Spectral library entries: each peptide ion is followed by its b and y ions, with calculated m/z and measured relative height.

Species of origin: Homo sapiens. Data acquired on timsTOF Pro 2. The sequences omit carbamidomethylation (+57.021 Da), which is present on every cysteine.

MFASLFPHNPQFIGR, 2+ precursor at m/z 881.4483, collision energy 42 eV
232.140 <43> y2
437.185 <46> b4
717.404 <14> y6
968.506 <100> y8
1065.559 <43> y9
1325.711 <19> y11
1412.743 <46> y12

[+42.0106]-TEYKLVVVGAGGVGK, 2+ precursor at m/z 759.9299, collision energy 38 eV
273.108 <53> b2
303.203 <27> y3
417.246 <40> y5
436.171 <58> b3
488.283 <10> y6
545.304 <65> y7
564.266 <11> b4
644.373 <59> y8
677.350 <100> b5
743.441 <100> y9
776.419 <23> b6
842.509 <52> y10
875.487 <11> b7
955.594 <52> y11
974.556 <11> b8
1083.688 <11> y12
1246.752 <10> y13
1315.726 <10> b13
1375.794 <12> y14

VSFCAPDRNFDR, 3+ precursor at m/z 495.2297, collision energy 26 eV
354.183 <40> y5++
460.223 <29> y7++
495.741 <73> y8++
551.257 <42> y4
575.757 <32> y9++
597.772 <77> b10++
649.291 <100> y10++
692.807 <49> y11++
707.358 <43> y5

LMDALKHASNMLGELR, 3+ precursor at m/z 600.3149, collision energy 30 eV
245.132 <49> b2
288.203 <50> y2
360.159 <31> b3
541.277 <31> b10++
564.285 <100> y10++
587.351 <38> y5
606.797 <20> b11++
718.392 <9> y6
777.906 <52> y14++
809.434 <9> b7
919.467 <18> y8
990.504 <38> y9
1127.563 <12> y10

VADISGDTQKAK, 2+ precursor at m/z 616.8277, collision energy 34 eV
286.140 <100> b3
474.303 <66> y4
543.277 <81> b6
575.351 <43> y5
658.304 <17> b7
747.400 <66> y7
834.432 <76> y8
887.411 <78> b9
947.516 <43> y9
1062.543 <17> y10
1133.580 <86> y11

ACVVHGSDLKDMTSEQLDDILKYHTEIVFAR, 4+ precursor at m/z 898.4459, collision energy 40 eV
232.075 <64> b2
331.143 <39> b3
430.212 <16> b4
470.221 <86> b9++
486.767 <38> y8++
492.293 <59> y4
567.271 <73> b5
568.298 <88> y9++
591.782 <70> b11++
605.377 <53> y5
624.292 <31> b6
632.346 <73> y10++
657.302 <81> b12++
688.888 <33> y11++
707.826 <62> b13++
711.324 <78> b7
734.420 <64> y6
745.430 <42> y12++
751.342 <34> b14++
802.943 <72> y13++
815.864 <59> b15++
826.351 <78> b8
835.467 <19> y7
860.457 <17> y14++
879.893 <100> b16++
916.999 <45> y15++
939.435 <39> b9
972.526 <45> y8
981.028 <20> y16++
1045.549 <77> y17++
1051.462 <17> b19++
1089.066 <20> y18++
1108.004 <58> b20++
1135.589 <36> y9
1139.589 <66> y19++
1164.546 <86> b21++
1182.557 <44> b11
1205.110 <38> y20++
1262.623 <17> y21++
1263.684 <22> y10

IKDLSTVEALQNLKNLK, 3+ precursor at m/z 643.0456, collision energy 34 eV
242.186 <58> b2
357.213 <81> b3
502.335 <49> y4
521.324 <100> y9++
557.329 <18> b5
585.846 <70> y10++
635.380 <75> y11++
729.462 <96> y6
757.445 <44> b7
843.475 <35> y15++
857.520 <18> y7
957.525 <51> b9
970.604 <18> y8
1041.641 <21> y9
1170.684 <18> y10
1457.832 <18> y13

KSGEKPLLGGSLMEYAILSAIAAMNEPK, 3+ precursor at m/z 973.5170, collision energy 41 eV
244.166 <23> y2
484.282 <23> b10++
487.251 <25> y4
527.798 <79> b11++
530.293 <41> b5
572.805 <22> y11++
584.340 <42> b12++
618.292 <32> y5
649.860 <38> b13++
689.329 <67> y6
714.382 <53> b14++
740.430 <11> b7
760.366 <75> y7
795.913 <83> b15++
831.432 <63> b16++
853.514 <49> b8
873.450 <36> y8
887.974 <74> b17++
910.536 <23> b9
944.487 <49> y9
944.516 <100> b18++
976.497 <86> y18++
988.032 <60> b19++
1023.551 <63> b20++
1031.519 <99> y10
1033.518 <62> y20++
1080.093 <46> b21++
1115.611 <44> b22++
1144.603 <46> y11
1146.603 <11> y22++
1151.130 <24> b23++
1167.673 <34> b12
1216.650 <49> b24++
1257.687 <25> y12
1298.714 <23> b13
1328.724 <10> y13
1338.193 <11> b26++
1386.719 <25> b27++
1427.756 <21> b14
1590.820 <11> b15

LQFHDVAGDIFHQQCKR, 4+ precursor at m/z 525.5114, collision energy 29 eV
428.714 <55> y6++
463.245 <48> y3
492.233 <10> b9++
502.248 <54> y7++
558.790 <36> y8++
591.303 <52> y4
641.304 <47> b5
644.814 <49> y10++
680.333 <100> y11++
719.362 <90> y5
729.867 <26> y12++
787.381 <25> y13++
855.910 <61> y14++
856.421 <22> y6
1003.489 <56> y7
1288.621 <10> y10
1359.659 <11> y11